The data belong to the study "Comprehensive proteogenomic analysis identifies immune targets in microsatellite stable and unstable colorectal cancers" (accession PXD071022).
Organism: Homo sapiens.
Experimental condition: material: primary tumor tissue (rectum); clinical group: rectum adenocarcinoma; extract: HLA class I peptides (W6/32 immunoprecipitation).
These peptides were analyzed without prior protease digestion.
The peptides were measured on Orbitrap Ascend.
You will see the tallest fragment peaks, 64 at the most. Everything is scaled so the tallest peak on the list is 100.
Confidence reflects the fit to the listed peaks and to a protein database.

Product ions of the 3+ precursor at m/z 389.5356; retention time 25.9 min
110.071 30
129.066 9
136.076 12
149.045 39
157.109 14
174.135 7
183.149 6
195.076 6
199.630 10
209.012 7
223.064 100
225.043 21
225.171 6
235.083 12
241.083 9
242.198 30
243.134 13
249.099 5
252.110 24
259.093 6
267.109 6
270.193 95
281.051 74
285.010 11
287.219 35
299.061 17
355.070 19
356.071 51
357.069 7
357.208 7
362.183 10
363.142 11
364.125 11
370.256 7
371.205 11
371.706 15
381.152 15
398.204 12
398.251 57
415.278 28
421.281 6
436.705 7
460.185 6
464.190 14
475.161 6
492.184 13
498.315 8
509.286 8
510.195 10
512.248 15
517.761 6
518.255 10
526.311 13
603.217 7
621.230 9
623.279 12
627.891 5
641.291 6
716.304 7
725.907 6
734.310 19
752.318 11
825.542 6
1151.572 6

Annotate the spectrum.
Imm-H	110.071
b3++	199.630
a2+	242.198
y2-H2O+	243.134
b2+	270.193
internal-ENH-H2O	363.142
a3+	370.256
internal-ENH	381.152
y3+	398.204
b3+	398.251
a4+	498.315
b4-NH3+	509.286
internal-ENHE	510.195
y4+	512.248
b8++	518.255
b4+	526.311
y5-H2O+	623.279
y5+	641.291
y6-NH3+	752.318

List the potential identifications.
RLQQENHEL (confidence 99%)

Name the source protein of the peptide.
BICD family-like cargo adapter 2 (BICDL2, A1A5D9), residues 95 to 103.